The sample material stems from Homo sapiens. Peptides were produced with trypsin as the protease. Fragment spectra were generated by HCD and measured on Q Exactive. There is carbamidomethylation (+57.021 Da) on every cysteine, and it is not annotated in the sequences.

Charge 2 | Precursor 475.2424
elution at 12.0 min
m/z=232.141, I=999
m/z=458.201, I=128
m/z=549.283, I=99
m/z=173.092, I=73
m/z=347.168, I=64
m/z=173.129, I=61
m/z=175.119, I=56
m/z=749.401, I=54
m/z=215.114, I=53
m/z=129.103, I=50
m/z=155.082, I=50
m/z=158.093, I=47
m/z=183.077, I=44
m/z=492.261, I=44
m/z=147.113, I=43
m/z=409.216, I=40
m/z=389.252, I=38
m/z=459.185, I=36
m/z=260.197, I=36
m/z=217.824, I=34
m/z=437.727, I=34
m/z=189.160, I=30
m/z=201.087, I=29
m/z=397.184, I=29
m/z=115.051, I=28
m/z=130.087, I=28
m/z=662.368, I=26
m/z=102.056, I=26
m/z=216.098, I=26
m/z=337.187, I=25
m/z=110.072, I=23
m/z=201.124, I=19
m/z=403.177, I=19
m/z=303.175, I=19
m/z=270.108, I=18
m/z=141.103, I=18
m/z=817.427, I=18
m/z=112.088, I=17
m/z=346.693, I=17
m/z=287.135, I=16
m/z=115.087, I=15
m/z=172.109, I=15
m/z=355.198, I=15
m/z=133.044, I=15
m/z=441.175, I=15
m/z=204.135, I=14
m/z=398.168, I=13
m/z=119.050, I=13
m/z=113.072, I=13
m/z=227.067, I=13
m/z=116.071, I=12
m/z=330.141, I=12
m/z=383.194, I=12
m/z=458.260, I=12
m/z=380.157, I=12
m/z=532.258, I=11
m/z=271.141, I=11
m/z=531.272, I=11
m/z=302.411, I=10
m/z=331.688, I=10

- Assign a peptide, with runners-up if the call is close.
  EASLCK(gg)K
Certainty: 99%

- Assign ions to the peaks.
  a1 at 102.056; y1-H2O at 129.103; y1-NH3 at 130.087; imm(C(cam)) at 133.044; y1 at 147.113; a2 at 173.092; b2-H2O at 183.077; b2 at 201.087; b3-H2O at 270.108; y4 2+ at 331.688; b4-H2O at 383.194; y2 at 389.252; y3-H2O at 531.272; y3-NH3 at 532.258; y3 at 549.283; y4 at 662.368; y5 at 749.401

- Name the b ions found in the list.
  b2.

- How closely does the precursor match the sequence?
  By calculation the m/z is 475.2422, which means an error of +0.4 ppm.

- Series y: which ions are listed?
  y1, y2, y3, y4 and y5.

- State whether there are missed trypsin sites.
  No missed sites.